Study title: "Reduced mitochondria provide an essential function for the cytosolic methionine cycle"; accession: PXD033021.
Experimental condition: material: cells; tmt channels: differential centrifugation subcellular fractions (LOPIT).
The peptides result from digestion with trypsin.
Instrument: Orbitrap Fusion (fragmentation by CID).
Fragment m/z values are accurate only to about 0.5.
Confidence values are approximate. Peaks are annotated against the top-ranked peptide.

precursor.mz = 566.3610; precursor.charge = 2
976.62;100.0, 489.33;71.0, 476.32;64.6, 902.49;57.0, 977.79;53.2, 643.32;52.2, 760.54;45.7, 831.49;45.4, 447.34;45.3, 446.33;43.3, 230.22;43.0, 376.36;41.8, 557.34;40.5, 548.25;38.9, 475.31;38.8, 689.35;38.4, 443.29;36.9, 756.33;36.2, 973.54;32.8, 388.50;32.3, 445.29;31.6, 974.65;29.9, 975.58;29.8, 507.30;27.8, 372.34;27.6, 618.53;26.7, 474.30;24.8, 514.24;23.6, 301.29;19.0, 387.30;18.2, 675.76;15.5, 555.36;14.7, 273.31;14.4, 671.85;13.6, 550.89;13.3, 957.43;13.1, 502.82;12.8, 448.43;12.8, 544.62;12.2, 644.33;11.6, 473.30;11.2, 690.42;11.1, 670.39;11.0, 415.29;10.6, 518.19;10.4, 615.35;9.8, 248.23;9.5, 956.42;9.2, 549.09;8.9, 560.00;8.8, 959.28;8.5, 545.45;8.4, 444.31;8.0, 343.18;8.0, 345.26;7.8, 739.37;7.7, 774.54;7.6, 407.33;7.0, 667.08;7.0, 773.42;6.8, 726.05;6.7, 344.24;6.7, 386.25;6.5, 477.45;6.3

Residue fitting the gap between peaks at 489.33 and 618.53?
The gap is 129.20, which matches glutamate (E), residue mass 129.04.

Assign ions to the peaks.
273.31 a1
301.29 b1
345.26 y4^2+
372.34 b2
376.36 y1
407.33 y6-H2O^2+
415.29 a3
443.29 b3
444.31 b3 13C
489.33 y2
514.24 b4
557.34 parent-H2O^2+
618.53 y3
643.32 b5
644.33 b5 13C
689.35 y4
690.42 y4 13C
739.37 b6-NH3
756.33 b6
760.54 y5
831.49 y6

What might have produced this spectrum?
[TMT6plex]-AAAAELK[TMT6plex] (0.99)

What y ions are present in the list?
y1, y2, y3, y4, y5 and y6.

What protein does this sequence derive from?
Ubiquitin hydrolase (PAPYR_2143, A0ABQ8UTZ8), residues 602 to 608; number of other genes with the same peptide: 1.

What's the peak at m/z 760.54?
m/z 760.54 represents y5, namely the last 5 residues (AAELK), charge 1+.